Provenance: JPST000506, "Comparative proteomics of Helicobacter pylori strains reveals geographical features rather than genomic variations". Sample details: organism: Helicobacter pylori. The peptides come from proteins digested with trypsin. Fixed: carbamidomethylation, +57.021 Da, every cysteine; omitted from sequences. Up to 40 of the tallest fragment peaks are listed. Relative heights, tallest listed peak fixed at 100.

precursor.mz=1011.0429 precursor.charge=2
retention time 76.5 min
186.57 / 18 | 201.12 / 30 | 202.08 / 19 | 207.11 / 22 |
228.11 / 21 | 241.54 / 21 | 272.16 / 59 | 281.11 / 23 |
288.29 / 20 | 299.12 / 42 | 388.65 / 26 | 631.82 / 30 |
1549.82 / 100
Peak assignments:
y14: 1549.82
b3 +SAI: 272.16
y2-17: 201.12
internal SN: 202.08
Match: SAILSPTEAYSNTLLELAK
Confidence: uncertain
Observed mass: 2020.071 Da